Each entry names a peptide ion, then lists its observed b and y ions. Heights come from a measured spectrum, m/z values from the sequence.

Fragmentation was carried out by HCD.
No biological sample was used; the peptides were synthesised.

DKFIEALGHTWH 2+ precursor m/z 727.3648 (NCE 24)
156.0768 100 y1
244.1292 35 b2
342.1561 20 y2
391.1976 40 b3
443.2037 17 y3
504.2816 31 b4
532.2696 3 y9^2
556.7904 3 b10^2
580.2626 15 y4
605.8038 43 y10^2
633.3243 21 b5
637.2841 64 y5
649.8300 10 b11^2
669.8513 36 y11^2
704.3614 24 b6
750.3682 25 y6
817.4454 28 b7
821.4053 45 y7
874.4669 6 b8
950.4479 65 y8
1011.5258 12 b9
1063.5320 41 y9
1112.5735 13 b10
1210.6003 33 y10
1298.6528 24 b11

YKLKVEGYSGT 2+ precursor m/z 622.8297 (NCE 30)
120.0655 84 y1
177.0870 55 y2
264.1190 23 y3
292.1656 79 b2
405.2496 30 b3
427.1823 4 y4
484.2038 7 y5
491.2738 10 b8^2
533.3446 16 b4
534.7899 21 b9^2
541.2980 25 y10^2
563.3006 27 b10^2
613.2464 11 y6
632.4130 19 b5
712.3148 7 y7
761.4556 23 b6
818.4771 21 b7
840.4098 32 y8
953.4938 100 y9
981.5404 79 b8
1068.5724 41 b9
1081.5887 7 y10
1125.5939 23 b10

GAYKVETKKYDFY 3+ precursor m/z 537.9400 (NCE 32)
129.0659 16 b2
182.0812 100 y1
292.1292 6 b3
329.1496 18 y2
420.2242 6 b4
432.2185 2 y6^2
482.7424 17 y7^2
503.2900 7 b9^2
519.2925 17 b5
547.2637 1 y8^2
584.8217 9 b10^2
596.7979 9 y9^2
642.3351 28 b11^2
648.3351 17 b6
660.8453 22 y10^2
715.8694 36 b12^2
735.3348 10 y5
742.3770 29 y11^2
863.4298 3 y6
877.4778 4 b8
964.4775 4 y7
1093.5200 3 y8
1192.5885 5 y9

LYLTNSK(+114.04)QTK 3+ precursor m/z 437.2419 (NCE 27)
147.1128 18 y1
248.1605 24 y2
277.1547 100 b2
353.1981 12 y5^2
376.2191 23 y3
390.2387 7 b3
410.2196 19 y6^2
460.7434 54 y7^2
517.2855 69 y8^2
598.8171 31 y9^2
618.3569 26 y4
705.3890 52 y5
819.4319 91 y6
920.4796 97 y7
1033.5636 7 y8

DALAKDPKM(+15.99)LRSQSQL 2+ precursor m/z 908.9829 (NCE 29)
187.0713 8 b2
300.1554 40 b3
371.1925 27 b4
499.2875 9 b5
602.3293 10 y10^2
614.3144 100 b6
659.8428 3 y11^2
718.3842 4 y6
723.8903 19 y12^2
735.8903 3 b13^2
759.4089 19 y13^2
779.4063 5 b14^2
815.9509 12 y14^2
831.4683 4 y7
843.4356 16 b15^2
851.4694 24 y15^2
978.5037 3 y8
1203.6514 68 y10
1255.6827 4 b11
1318.6783 20 y11
1446.7733 4 y12

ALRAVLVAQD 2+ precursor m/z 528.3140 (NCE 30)
134.0448 4 y1
185.1284 1 b2
262.1034 21 y2
312.7132 3 b6^2
333.1405 12 y3
341.2296 3 b3
362.2474 8 b7^2
397.7660 6 b8^2
412.2667 4 b4
432.2089 1 y4
511.3351 11 b5
624.4191 45 b6
723.4875 100 b7
794.5247 61 b8
871.4996 2 y8
922.5833 2 b9

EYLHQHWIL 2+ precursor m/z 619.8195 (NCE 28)
132.1019 7 y1
245.1860 20 y2
293.1132 19 b2
404.6905 14 b6^2
417.2245 9 y6^2
473.7665 4 y7^2
497.7301 100 b7^2
543.2562 8 b4
554.2722 34 b8^2
555.2982 4 y8^2
568.3242 7 y4
671.3148 16 b5
696.3828 5 y5
808.3737 98 b6
833.4417 16 y6
946.5258 9 y7
994.4530 30 b7
1107.5370 4 b8

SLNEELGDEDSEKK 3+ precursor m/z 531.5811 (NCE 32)
147.1128 18 y1
201.1234 74 b2
246.1448 3 y4^2
275.2078 31 y2
303.6583 3 y5^2
315.1663 8 b3
368.1796 7 y6^2
404.2504 5 y3
425.6931 7 y7^2
444.2089 4 b4
454.2038 33 y8^2
491.2824 25 y4
510.7458 40 y9^2
573.2515 5 b5
575.2672 22 y10^2
606.3093 20 y5
639.7885 22 y11^2
696.8099 81 y12^2
735.3519 25 y6
753.3519 3 y13^2
850.3788 16 y7
907.4003 100 y8
1020.4844 49 y9
1149.5270 29 y10
1278.5696 1 y11

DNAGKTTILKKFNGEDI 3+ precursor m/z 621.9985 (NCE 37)
132.1019 57 y1
230.0771 100 b2
247.1288 59 y2
301.1143 20 b3
358.1357 15 b4
486.2307 6 b5
587.2784 13 b6
659.3799 11 b12^2
688.3260 20 b7
689.8824 6 y12^2
716.4014 7 b13^2
744.9121 8 b14^2
782.4407 10 y14^2
801.4101 28 b8
809.4334 10 b15^2
817.9592 11 y15^2
822.3992 15 y7
866.9468 11 b16^2
914.4942 9 b9
950.4942 17 y8
1063.5782 15 y9

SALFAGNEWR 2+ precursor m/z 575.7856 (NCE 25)
159.0764 21 b2
175.1190 4 y1
272.1605 56 b3
361.1983 9 y2
419.2289 12 b4
440.2090 14 y7^2
490.2408 1 y3
490.2660 7 b5
496.7511 22 y8^2
547.2875 1 b6
604.2838 7 y4
661.3052 72 y5
732.3423 100 y6
879.4108 79 y7
992.4948 11 y8